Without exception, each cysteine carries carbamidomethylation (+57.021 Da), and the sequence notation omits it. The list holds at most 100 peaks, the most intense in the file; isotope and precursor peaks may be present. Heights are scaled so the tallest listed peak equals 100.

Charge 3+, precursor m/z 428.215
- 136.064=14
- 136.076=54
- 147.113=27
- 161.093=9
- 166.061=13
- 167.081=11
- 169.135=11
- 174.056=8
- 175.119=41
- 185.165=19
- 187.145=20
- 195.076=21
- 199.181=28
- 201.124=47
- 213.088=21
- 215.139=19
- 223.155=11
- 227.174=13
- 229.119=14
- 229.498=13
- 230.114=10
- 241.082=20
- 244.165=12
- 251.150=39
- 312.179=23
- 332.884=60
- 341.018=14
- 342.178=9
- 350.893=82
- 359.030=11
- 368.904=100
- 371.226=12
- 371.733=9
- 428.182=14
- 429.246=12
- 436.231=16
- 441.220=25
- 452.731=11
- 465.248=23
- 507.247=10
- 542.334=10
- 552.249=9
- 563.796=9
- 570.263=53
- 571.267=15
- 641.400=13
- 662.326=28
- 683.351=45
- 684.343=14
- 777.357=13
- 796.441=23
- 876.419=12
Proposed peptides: {"EEDILLEEHR": 0.99}
Elemental formula: C54H87N15O21
Calculated monoisotopic mass: 1281.6201 Da
Precursor neutral mass: 1281.623 Da
Ions assigned:
ion	m/z
y4	570.263
y5	683.351
y1	175.119
y3	441.220
y2	312.179
y6	796.441
b2-H2O	241.082
y4 iso1	571.267
y5++	342.178
y4-H2O	552.249

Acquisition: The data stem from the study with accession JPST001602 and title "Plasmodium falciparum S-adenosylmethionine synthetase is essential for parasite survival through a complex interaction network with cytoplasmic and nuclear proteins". Sample details: organism: Plasmodium falciparum; strain: NF54; extract: streptavidin pull-down of biotinylated proteins; method: nanoLC-MS/MS Orbitrap Exploris 480 DDA positive mode. Digested with trypsin. Note that fragmentation was by HCD.